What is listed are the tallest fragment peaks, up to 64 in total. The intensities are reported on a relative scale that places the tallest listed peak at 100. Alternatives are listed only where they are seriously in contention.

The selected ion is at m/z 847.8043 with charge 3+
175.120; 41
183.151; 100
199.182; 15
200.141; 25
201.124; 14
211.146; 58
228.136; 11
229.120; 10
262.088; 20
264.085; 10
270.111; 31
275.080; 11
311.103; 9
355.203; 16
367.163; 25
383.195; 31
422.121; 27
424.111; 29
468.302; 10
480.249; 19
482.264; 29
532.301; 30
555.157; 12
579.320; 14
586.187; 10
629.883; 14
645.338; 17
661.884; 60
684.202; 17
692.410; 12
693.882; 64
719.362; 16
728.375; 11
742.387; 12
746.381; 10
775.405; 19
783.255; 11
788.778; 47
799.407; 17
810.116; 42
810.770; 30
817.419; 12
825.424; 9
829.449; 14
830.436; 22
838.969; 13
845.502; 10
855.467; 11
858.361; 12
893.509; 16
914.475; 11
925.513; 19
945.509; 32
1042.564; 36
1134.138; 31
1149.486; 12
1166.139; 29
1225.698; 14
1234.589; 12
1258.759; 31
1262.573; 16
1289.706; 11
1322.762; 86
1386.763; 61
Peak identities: 175.120 [y1], 183.151 [a2], 211.146 [b2], 270.111 [internal PGD], 367.163 [internal PPGD], 383.195 [internal PGDL], 480.249 [b5], 482.264 [internal PGDLV], 532.301 [y4], 579.320 [internal PPGDLV], 645.338 [internal PSM(ox)LSL], 661.884 [y12-64(2+)], 692.410 [b7], 693.882 [y12(2+)], 810.116 [y22(3+)], 845.502 [y7], 855.467 [b8], 893.509 [y16-64(2+)], 925.513 [y16(2+)], 1134.138 [y21-64(2+)], 1166.139 [y21(2+)], 1289.706 [y11], 1322.762 [y12-64], 1386.763 [y12]
First choice: LPPGDLVYTAKPPSM(ox)LSLIPLM(ox)R (strong)
Modified residues: oxidation on M15 and oxidation on M22; Chemical formula: C116H193N27O32S2; Precursor mass error: +6.5 ppm; Matched intensity: 56%; Backbone bonds with an ion: 10 of 22; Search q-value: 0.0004; Order not shown by the fragments: P3-D5, L6-V7, T9-K11, P13-L16, S17-I19, P20-M22

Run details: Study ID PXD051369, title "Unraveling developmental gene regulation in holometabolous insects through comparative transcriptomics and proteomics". Organism of origin: Bombyx mori. Experimental condition: material: whole animal; time: egg, freshly laid (white); stage: egg. Digested with trypsin. The measurements used Orbitrap Exploris 480 as the mass spectrometer and HCD for fragmentation.